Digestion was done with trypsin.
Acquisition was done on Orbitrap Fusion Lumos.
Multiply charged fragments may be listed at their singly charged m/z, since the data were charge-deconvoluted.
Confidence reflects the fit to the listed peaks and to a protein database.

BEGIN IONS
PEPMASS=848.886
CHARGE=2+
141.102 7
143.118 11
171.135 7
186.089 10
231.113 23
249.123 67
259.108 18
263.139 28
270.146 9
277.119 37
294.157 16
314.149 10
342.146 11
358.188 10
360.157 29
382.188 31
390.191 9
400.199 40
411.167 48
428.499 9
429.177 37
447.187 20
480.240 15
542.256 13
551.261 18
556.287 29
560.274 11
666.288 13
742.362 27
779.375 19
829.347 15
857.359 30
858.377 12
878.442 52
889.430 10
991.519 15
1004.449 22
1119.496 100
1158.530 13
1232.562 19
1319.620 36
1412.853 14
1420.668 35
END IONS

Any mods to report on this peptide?
No, nothing to report.

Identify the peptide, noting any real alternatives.
EFTSIDDFWGVHPF 0.99

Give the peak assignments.
a2 at 249.123; b2-H2O at 259.108; y2 at 263.139; b2 at 277.119; internal GVH at 294.157; b3-H2O at 360.157; y3-H2O at 382.188; y3 at 400.199; b4-H2O at 447.187; y5 at 556.287; b5-H2O at 560.274; y6 at 742.362; y7 at 889.430; y8 at 1004.449; y9 at 1119.496; y10 at 1232.562; y11 at 1319.620; y12 at 1420.668

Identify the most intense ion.
The signal at m/z 1119.496 is annotated y9: the last 9 residues (DDFWGVHPF), charge 1+.

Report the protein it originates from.
Midasin (Mdn1, A2ANY6), residues 1691 to 1704.

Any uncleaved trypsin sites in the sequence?
No, none.

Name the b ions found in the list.
b2.